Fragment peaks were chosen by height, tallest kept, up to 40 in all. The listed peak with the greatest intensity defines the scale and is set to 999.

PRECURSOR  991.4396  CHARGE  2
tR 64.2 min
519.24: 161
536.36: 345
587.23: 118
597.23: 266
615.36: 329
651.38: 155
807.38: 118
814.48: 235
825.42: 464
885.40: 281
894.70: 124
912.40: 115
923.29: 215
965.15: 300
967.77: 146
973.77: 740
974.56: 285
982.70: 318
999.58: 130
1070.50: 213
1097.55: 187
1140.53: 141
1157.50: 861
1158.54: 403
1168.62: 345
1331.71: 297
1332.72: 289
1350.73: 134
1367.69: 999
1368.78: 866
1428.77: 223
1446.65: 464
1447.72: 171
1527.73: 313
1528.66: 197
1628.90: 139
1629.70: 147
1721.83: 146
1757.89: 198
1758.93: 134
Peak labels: 519.24 y4-NH3, 536.36 y4, 587.23 a5, 597.23 b5-H2O, 615.36 b5, 651.38 y5, 807.38 b7-H2O, 814.48 y6, 825.42 b7, 885.40 y7, 912.40 b8, 923.29 y16++, 982.70 parent-H2O++, 999.58 y8, 1070.50 y9, 1097.55 b10, 1140.53 y10-NH3 or a11, 1157.50 y10, 1158.54 y10 13C, 1168.62 b11, 1331.71 b12, 1332.72 b12 13C, 1350.73 y12-NH3, 1367.69 y12, 1368.78 y12 13C, 1428.77 b13-H2O, 1446.65 b13, 1447.72 b13 13C, 1527.73 y13, 1528.66 y13 13C, 1628.90 y14, 1721.83 b15, 1757.89 y15, 1758.93 y15 13C
Candidates, best first: {"HSETC[+57.0215]PISANAYDQFNK": "99%"}
PTMs: carbamidomethylation on C5 | Molecular formula: C84H124N24O30S | Precursor error: +0.5 ppm | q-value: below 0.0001 | Source protein: Uncharacterized protein (NWMN_0710, A0A0H3K7K9) | Protein positions: 26-42 | Species: Staphylococcus aureus | Order not fixed by the main ion series: P6-I7, Q14-F15, N16-K17

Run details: Source species: Staphylococcus aureus subsp. aureus str. Newman. Protein cleavage by trypsin. Precursor fragmentation: CID. The fragment scans are low resolution (about ±0.5 m/z).